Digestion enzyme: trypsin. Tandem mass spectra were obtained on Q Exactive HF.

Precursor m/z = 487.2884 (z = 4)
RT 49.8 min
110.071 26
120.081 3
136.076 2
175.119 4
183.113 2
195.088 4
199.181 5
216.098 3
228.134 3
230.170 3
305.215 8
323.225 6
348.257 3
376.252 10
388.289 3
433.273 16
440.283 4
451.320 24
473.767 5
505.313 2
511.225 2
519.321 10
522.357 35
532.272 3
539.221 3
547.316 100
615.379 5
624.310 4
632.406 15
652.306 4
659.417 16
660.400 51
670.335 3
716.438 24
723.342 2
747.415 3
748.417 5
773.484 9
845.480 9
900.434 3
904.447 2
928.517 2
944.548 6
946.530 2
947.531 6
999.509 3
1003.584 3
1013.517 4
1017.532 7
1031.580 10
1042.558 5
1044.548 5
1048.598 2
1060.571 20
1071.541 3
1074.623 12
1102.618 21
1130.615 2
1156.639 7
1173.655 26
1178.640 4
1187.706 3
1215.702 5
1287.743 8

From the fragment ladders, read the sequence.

Precursor neutral mass is 1945.124 Da (m/z 487.2884, charge state 4+).

y ladder as read from the C-terminus, with water plus a proton (19.018) as the base:
y1 451.320: +432.302 = K(+304.21)
y2 522.357: +71.037 = A
y3 659.417: +137.060 = H
y4 716.438: +57.021 = G
y5 845.480: +129.042 = E
y6 946.530: +101.050 = T
y7 1060.571: +114.041 = N
y8 1173.655: +113.084 = L/I
The whole peptide (MH+) lies 772.48 above the last y ion, matching a gap (residues unknown)

b ladder, starting at 1.007 for a proton, read from the N-terminus:
b1 376.252: +375.245 = A with the terminal +304.21
b2 433.273: +57.021 = G
b3 547.316: +114.043 = N
b4 660.400: +113.084 = L/I
b5 773.484: +113.084 = L/I

Peptide match [+304.2071]-AGNILLNTEGHAK[+304.2071]; calc. mass 1945.124 Da. The steps do not tell L from I, so the letters chosen there are not shown by the ladders.

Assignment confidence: 99%
Annotated peaks: 110.071 (immonium H); 195.088 (int(GH)); 216.098 (int(NT)); 228.134 (int(NI)); 305.215 (intact tag); 348.257 (a1); 376.252 (b1); 433.273 (b2); 451.320 (y1); 473.767 (y6^2+); 519.321 (a3); 522.357 (y2); 547.316 (b3); 632.406 (a4); 659.417 (y3); 660.400 (b4); 716.438 (y4); 748.417 (b12^2+); 773.484 (b5); 845.480 (y5); 928.517 (y6-18); 946.530 (y6); 1042.558 (y7-18); 1060.571 (y7); 1156.639 (y8-17); 1173.655 (y8)